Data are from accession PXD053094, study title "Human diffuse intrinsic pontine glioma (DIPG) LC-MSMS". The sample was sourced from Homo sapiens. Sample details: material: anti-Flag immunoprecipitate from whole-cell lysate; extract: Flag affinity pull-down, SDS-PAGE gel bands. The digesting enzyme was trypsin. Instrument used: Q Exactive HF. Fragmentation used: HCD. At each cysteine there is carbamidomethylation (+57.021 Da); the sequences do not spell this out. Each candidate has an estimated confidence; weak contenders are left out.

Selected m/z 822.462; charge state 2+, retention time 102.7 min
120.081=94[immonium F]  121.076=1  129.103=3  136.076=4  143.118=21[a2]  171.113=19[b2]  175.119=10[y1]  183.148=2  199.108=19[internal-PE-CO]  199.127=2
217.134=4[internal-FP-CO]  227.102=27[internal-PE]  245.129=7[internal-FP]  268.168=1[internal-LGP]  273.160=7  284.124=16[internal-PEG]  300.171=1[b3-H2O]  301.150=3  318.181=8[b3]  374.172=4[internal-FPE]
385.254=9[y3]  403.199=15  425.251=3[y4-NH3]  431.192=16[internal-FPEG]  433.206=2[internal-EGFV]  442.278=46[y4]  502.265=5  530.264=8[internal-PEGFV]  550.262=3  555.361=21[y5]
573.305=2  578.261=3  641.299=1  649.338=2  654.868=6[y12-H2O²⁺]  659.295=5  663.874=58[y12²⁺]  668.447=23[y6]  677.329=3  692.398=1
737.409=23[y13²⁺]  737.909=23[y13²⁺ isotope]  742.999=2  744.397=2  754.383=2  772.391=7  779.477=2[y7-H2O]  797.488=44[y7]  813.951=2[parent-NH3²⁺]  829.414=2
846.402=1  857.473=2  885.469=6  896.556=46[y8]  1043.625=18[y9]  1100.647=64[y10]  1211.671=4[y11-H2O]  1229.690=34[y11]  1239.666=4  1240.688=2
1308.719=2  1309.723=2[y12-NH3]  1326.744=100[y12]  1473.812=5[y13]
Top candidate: GIFPEGFVELLGPLR [99%]
Formula: C79H122N18O20 | Theoretical neutral mass: 1642.9083 Da | Explained intensity: 89% | Backbone bonds with an ion: 12 of 14 | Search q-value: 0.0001 | From protein: Dynamin-binding protein (DNMBP, Q6XZF7) | Neutral mass: 1642.909 Da | Stretches of unproven order: G1-I2, P13-L14